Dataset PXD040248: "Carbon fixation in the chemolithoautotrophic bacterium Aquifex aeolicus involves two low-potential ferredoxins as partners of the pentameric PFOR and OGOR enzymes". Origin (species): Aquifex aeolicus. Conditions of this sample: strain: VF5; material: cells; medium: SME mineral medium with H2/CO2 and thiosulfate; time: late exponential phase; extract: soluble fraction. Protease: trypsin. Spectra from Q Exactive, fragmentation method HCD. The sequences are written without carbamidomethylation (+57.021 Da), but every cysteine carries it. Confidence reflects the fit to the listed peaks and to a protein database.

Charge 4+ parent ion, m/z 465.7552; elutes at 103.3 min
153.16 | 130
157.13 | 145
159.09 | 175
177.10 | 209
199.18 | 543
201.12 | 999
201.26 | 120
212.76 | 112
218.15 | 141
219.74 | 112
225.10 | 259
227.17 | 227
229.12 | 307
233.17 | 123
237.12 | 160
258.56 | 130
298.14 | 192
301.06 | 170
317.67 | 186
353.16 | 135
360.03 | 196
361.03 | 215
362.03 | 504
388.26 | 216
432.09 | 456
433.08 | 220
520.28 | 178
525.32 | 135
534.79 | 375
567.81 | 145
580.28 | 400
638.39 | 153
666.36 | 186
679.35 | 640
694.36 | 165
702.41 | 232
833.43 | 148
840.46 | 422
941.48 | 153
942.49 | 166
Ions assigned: 218.15 = y2 | 388.26 = y4 | 525.32 = y5 | 638.39 = y6 | 840.46 = y8 | 534.79 = y10++ | 225.10 = b2 | 353.16 = b3 | 580.28 = b5 | 679.35 = b6 | 201.12 = y2-NH3
Call: SHQLNVIDISDLHGIAK - near certain
Modified residues: none; Formula: C81H134N24O26; Monoisotopic mass: 1858.9901 Da; Precursor mass error: +0.9 ppm; Bonds covered: 10 of 16; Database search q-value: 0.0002; From protein: Helicase HerA barrel domain-containing protein (aq_1682, O67593); Location: 379-395; Precursor neutral mass: 1858.992 Da